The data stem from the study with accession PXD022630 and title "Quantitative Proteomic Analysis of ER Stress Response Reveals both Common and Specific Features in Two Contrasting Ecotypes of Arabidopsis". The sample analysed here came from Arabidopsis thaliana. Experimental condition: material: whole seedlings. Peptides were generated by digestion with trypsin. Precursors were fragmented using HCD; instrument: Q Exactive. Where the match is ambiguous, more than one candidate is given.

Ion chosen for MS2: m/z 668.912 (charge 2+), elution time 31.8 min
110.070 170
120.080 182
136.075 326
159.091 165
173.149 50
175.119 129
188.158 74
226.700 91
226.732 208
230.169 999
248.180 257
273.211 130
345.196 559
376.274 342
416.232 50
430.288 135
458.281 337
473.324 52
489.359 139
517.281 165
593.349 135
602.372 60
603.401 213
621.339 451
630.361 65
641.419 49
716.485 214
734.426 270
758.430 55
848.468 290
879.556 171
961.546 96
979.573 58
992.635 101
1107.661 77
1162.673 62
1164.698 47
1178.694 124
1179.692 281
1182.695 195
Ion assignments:
136.075 → immonium Y
230.169 → whole tag
345.196 → b1
376.274 → y1
430.288 → a2
458.281 → b2
489.359 → y2
593.349 → a3
603.401 → y3
621.339 → b3
716.485 → y4
734.426 → b4
848.468 → b5
879.556 → y5
961.546 → b6
992.635 → y6
Best hit: (+229.16)-DLYLNLK(+229.16) (99%)
Modified residues: a TMT 6/10/11-plex tag on the N-terminus and a TMT 6/10/11-plex tag on K7 | Theoretical neutral mass: 1335.8168 Da | Intensity explained: 63% | Bond coverage: 6 of 6 | Precursor neutral mass: 1335.809 Da